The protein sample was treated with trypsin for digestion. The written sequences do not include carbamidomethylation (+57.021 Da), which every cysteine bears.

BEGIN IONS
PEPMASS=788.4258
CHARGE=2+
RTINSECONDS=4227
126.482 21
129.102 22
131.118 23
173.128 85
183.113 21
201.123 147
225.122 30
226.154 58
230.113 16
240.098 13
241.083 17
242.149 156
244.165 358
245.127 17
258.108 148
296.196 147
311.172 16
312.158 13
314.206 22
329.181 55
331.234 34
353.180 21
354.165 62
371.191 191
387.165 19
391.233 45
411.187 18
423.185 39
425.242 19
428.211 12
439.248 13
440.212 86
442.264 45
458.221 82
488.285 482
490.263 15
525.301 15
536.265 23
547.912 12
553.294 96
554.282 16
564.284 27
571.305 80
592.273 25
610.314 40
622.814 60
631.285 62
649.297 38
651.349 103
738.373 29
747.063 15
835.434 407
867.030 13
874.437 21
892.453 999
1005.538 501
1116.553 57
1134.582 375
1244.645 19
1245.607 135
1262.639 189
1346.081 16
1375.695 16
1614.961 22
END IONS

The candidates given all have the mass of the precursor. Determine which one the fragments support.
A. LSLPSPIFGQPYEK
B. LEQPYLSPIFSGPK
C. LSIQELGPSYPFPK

LSIQELGPSYPFPK, listed as C. Count the b and y ions that match: 4 for A, 2 for B and 14 for C.

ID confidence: confident
Fragment matches: 892.453 y8+ | 1005.538 y9+ | 488.285 y4+ | 835.434 y7+ | 1134.582 y10+ | 244.165 y2+ | 371.191 int. IQE | 1262.639 y11+ | 242.149 int. IQ | 258.108 int. QE | 201.123 b2+ | 296.196 b3-H2O+ | 1245.607 y11-NH3+ | 651.349 y5+ | 553.294 b5-H2O+ | 173.128 a2+ | 458.221 int. SIQE | 571.305 b5+ | 622.814 y11-H2O++ | 226.154 y2-H2O+ | 329.181 int. SIQ | 442.264 b4+ | 391.233 y3+ | 738.373 y6+ | 592.273 int. PSYPF | 314.206 b3+ | 129.102 y1-H2O+ | 353.180 int. IQE-H2O | 874.437 y8-H2O+ | 183.113 b2-H2O+ | 425.242 b4-NH3+ | 245.127 int. PF | 554.282 b5-NH3+ | 230.113 int. QE-CO | 311.172 int. SIQ-H2O | 240.098 int. QE-H2O | 428.211 int. QELG